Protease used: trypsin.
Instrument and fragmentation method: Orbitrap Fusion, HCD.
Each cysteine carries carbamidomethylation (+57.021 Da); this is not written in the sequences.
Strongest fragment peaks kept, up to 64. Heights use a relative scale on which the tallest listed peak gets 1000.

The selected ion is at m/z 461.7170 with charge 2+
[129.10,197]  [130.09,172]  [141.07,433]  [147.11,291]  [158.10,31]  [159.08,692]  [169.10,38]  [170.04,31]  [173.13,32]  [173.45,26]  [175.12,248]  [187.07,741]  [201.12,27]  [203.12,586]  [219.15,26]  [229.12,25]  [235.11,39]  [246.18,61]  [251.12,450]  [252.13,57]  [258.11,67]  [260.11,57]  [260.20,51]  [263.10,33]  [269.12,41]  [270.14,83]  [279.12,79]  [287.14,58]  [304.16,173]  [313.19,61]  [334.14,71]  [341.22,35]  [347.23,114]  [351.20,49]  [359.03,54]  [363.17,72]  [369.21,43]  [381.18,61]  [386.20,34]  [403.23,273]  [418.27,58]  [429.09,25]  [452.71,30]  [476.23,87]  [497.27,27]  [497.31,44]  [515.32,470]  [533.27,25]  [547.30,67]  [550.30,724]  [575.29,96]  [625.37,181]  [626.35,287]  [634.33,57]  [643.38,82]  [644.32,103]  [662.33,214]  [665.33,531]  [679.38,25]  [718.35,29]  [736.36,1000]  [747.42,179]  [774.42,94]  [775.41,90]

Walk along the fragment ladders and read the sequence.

At charge 2+, a precursor m/z of 461.7170 gives a neutral mass of 921.419 Da.

With water plus a proton (19.018) as the starting point, the y ladder from the C-terminus reads:
y1 175.12: +156.10 = R
y2 304.16: +129.04 = E
y3 403.23: +99.07 = V
y4 550.30: +147.07 = F
y5 665.33: +115.03 = D
y6 736.36: +71.03 = A
Whole peptide (MH+) minus the last y ion: 186.07 = a mass that would fit W, or A + D, or E + G

b ladder, read from the N-terminal end, beginning with a proton (1.007):
b(n) 187.07: +186.06 = a mass that would fit W, or A + D, or E + G
b(n) 258.11: +71.04 = A

So far the sequence reads <186.06>ADFVER, with masses in place of the unread parts.

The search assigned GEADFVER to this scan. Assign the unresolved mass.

Gap 186.06 -> GE (186.064)
Its calculated mass is 921.419 Da, and the precursor gives 921.419.

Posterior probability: 99%
Annotation:
  159.08 a2
  175.12 y1
  187.07 b2
  201.12 VE-CO internal
  229.12 VE internal
  235.11 DF-CO internal
  258.11 b3
  263.10 DF internal
  287.14 y2-NH3
  304.16 y2
  334.14 ADF internal
  386.20 y3-NH3
  403.23 y3
  452.71 parent-H2O²⁺
  533.27 y4-NH3
  550.30 y4
  665.33 y5
  718.35 y6-H2O
  736.36 y6
Probably mixed in: FMQPATVK [z=2] - y1 147.11, y2 246.18, b2 279.12, y3 347.23, y4 418.27, y5 515.32, y6 643.38, y7 774.42